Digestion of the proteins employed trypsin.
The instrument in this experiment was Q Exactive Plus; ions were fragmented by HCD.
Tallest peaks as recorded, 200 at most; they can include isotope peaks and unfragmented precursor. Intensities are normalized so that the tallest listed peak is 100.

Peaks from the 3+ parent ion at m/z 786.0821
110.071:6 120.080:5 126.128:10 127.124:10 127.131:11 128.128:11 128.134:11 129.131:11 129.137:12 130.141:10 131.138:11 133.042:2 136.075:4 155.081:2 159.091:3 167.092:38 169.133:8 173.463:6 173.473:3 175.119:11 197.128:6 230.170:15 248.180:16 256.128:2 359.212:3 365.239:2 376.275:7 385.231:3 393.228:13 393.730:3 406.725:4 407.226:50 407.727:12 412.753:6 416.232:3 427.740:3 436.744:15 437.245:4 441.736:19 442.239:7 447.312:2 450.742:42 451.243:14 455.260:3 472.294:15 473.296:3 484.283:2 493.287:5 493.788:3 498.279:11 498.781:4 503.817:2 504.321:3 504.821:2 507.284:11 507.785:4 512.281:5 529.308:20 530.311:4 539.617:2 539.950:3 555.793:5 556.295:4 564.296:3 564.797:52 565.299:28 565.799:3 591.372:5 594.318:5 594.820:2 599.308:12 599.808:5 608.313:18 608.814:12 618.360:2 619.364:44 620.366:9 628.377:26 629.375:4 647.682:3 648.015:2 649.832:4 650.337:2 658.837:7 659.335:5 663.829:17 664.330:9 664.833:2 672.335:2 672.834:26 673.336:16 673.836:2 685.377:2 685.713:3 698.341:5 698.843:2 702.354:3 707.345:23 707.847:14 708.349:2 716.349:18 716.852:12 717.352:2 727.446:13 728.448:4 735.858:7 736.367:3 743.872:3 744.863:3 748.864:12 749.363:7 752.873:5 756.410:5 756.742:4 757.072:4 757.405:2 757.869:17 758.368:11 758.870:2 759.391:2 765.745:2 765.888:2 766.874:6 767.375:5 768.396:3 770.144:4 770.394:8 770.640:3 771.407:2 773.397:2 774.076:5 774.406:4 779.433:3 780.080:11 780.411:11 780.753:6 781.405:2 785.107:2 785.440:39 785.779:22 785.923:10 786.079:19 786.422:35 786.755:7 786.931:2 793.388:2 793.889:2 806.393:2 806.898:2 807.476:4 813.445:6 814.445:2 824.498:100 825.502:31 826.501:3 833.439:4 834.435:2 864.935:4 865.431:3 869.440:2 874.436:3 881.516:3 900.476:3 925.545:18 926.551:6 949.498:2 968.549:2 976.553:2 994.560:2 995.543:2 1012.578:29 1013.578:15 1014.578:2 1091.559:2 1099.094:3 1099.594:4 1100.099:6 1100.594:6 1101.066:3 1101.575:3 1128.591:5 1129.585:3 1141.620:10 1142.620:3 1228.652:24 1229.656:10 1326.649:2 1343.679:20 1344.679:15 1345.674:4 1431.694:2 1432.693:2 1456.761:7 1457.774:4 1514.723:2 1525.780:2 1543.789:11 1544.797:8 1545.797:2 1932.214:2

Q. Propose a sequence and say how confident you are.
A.
1. [TMT6plex]-ELFH[Carbamidomethyl]SLDSESTPVVGPTVR	fairly confident

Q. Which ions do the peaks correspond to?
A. 175.119 = y1, 529.308 = y5, 628.377 = y6, 727.446 = y7, 824.498 = y8, 412.753 = y8²⁺, 925.545 = y9, 1012.578 = y10, 1141.620 = y11, 1228.652 = y12, 1343.679 = y13, 1456.761 = y14, 1543.789 = y15, 869.440 = y16²⁺, 359.212 = b1, 472.294 = b2, 619.364 = b3, 813.445 = b4, 407.226 = b4²⁺, 900.476 = b5, 450.742 = b5²⁺, 507.284 = b6²⁺, 1128.591 = b7, 564.797 = b7²⁺, 608.313 = b8²⁺, 672.834 = b9²⁺, 1431.694 = b10, 716.349 = b10²⁺, 766.874 = b11²⁺, 864.935 = b13²⁺, 1091.559 = b18²⁺, 455.260 = y4-NH3, 512.281 = y5-NH3, 807.476 = y8-NH3, 994.560 = y10-H2O, 1525.780 = y15-H2O, 441.736 = b5-H2O²⁺, 995.543 = b6-H2O, 498.279 = b6-H2O²⁺, 555.793 = b7-H2O²⁺, 599.308 = b8-H2O²⁺, 1326.649 = b9-H2O, 663.829 = b9-H2O²⁺, 707.345 = b10-H2O²⁺, 1514.723 = b11-H2O, 757.869 = b11-H2O²⁺, 806.393 = b12-H2O²⁺, 591.372 = a3, 1100.594 = a7, 780.080 = precursor-H2O³⁺, 786.079 = precursor³⁺, 155.081 = internal-GP, 169.133 = internal-PV-CO, 197.128 = internal-PV, 256.128 = internal-GPT, 110.071 = immonium H, 120.080 = immonium F, 230.170 = cleaved tag, 126.128 = reporter, 127.124 = reporter, 127.131 = reporter, 128.128 = reporter, 128.134 = reporter, 129.131 = reporter, 129.137 = reporter, 130.141 = reporter, 131.138 = reporter, 407.727 = b4²⁺ iso1, 442.239 = b5-H2O²⁺ iso1, 451.243 = b5²⁺ iso1, 473.296 = b2 iso1, 498.781 = b6-H2O²⁺ iso1, 507.785 = b6²⁺ iso1, 530.311 = y5 iso1, 556.295 = b7-H2O²⁺ iso1, 565.299 = b7²⁺ iso1, 565.799 = b7²⁺ iso2, 599.808 = b8-H2O²⁺ iso1, 608.814 = b8²⁺ iso1, 620.366 = b3 iso1, 629.375 = y6 iso1, 664.330 = b9-H2O²⁺ iso1, 664.833 = b9-H2O²⁺ iso2, 673.336 = b9²⁺ iso1, 673.836 = b9²⁺ iso2, 707.847 = b10-H2O²⁺ iso1, 708.349 = b10-H2O²⁺ iso2, 716.852 = b10²⁺ iso1, 717.352 = b10²⁺ iso2, 728.448 = y7 iso1, 758.368 = b11-H2O²⁺ iso1, 758.870 = b11-H2O²⁺ iso2, 767.375 = b11²⁺ iso1, 780.411 = precursor-H2O³⁺ iso1, 806.898 = b12-H2O²⁺ iso1, 814.445 = b4 iso1, 825.502 = y8 iso1, 826.501 = y8 iso2, 865.431 = b13²⁺ iso1, 926.551 = y9 iso1, 1013.578 = y10 iso1, 1014.578 = y10 iso2, 1129.585 = b7 iso1, 1142.620 = y11 iso1, 1229.656 = y12 iso1, 1344.679 = y13 iso1, 1345.674 = y13 iso2, 1432.693 = b10 iso1, 1457.774 = y14 iso1, 1544.797 = y15 iso1, 1545.797 = y15 iso2